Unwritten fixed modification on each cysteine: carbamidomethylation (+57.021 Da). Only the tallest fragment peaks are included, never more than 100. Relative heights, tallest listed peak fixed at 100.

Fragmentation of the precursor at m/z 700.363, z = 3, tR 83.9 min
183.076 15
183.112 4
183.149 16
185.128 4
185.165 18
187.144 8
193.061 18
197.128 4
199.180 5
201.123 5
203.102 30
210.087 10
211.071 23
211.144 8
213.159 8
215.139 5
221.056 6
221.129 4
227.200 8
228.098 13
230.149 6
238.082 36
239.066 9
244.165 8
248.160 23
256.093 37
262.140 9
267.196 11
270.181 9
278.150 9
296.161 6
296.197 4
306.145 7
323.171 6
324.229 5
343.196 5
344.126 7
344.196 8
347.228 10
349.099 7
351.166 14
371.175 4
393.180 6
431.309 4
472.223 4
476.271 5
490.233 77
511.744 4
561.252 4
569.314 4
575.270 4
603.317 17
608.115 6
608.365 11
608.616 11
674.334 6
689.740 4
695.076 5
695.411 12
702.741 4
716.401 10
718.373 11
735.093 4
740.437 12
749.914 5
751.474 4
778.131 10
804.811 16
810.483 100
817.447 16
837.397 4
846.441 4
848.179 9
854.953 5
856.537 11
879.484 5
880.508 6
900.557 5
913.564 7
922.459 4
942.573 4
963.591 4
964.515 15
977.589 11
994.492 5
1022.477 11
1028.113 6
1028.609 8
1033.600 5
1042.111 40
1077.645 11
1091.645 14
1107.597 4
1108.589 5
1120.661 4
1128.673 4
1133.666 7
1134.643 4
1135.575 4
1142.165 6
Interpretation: VIGMCLYQGLFTIIPMDK
Certainty: very high, 99%
Modifications: only the fixed ones
Elemental formula: C96H155N21O25S3
Calculated monoisotopic mass: 2098.0665 Da
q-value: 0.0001
Protein match: DNA damage-binding protein 1 (pic, Q9XYZ5)
Protein's organism: Drosophila melanogaster
Neutral mass: 2098.067 Da
Stretches of unproven order: V1-I2, M4-C5, Q8-G9, D17-K18
Interpreted peaks: 490.233 (y4), 185.165 (a2), 603.317 (y5), 817.447 (y7), 964.515 (y8), 1022.477 (b9), 716.401 (y6), 262.140 (y2), 270.181 (b3), 213.159 (b2), 344.126 (internal-PMD), 349.099 (internal-GMC), 674.334 (b6), 393.180 (y3), 324.229 (internal-IIP), 1135.575 (b10), 561.252 (b5), 472.223 (y4-H2O), 837.397 (b7)

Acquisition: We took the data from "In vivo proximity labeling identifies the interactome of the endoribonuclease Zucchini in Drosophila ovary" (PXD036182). In terms of species, the sample is from Drosophila melanogaster. Conditions of this sample: material: ovary; genotype: transgenic Zucchini-TurboID; treatment: bait: Zucchini-TurboID; extract: streptavidin-enriched biotinylated peptides. Protease used: trypsin. Instrument = Orbitrap Eclipse; fragmentation = HCD.